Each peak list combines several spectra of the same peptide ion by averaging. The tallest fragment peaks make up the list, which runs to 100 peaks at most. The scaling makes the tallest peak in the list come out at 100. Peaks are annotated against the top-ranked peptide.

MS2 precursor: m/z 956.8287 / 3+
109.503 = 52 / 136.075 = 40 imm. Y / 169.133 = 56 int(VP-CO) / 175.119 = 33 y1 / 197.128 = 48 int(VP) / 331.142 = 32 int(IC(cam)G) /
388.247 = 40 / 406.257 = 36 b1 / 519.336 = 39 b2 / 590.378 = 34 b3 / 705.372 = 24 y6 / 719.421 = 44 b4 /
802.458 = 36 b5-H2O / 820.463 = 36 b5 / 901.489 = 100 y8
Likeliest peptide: (itraq8)-TIAETVGNTVDENGYVPVIC(cam)GLSR, fairly high
Mods: an iTRAQ 8-plex tag on the N-terminus and carbamidomethylation on C20 | Calculated mass: 2867.4642 Da | Intensity explained: 86% | Cleavages seen: 8 of 23 | Order not shown by the fragments: V6-V16, P17-V18, I19-S23

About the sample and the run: The sample comes from Arabidopsis thaliana. Note that fragmentation was by HCD.